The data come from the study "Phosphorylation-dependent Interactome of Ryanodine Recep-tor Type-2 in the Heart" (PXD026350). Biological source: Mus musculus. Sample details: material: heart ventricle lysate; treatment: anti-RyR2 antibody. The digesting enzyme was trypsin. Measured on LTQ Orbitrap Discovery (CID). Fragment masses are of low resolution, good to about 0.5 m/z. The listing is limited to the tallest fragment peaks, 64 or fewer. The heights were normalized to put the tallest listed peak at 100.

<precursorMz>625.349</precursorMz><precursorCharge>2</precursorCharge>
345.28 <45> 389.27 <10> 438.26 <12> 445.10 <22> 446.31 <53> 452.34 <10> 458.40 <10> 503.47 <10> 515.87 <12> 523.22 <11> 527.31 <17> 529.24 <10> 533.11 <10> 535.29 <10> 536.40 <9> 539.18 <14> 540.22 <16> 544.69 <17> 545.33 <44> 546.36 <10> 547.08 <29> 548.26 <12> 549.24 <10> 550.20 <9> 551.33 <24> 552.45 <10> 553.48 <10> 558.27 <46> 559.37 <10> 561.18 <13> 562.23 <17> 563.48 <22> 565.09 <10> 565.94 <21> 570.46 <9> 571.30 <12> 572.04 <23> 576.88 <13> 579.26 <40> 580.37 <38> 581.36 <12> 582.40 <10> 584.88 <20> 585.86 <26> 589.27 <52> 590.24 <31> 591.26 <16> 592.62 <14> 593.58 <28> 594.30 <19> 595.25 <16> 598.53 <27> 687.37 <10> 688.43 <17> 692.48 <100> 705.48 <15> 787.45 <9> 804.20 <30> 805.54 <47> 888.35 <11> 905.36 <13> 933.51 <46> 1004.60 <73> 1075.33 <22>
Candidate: [+57.0215]-TSAQLFVTGIR (confidence 70%)
Precursor neutral mass: 1248.683 Da
Peak assignments: y3 345.28; y4 446.31; y5 545.33; y6 692.48; y7 805.54; y8 933.51; y9 1004.60; b4 445.10; b5 558.27; b6 705.48; b8 905.36; b5-H2O 540.22; b6-H2O 687.37; b8-NH3 888.35; b7-NH3 or y7-H2O 787.45; y5 isotope 546.36; b5 isotope 559.37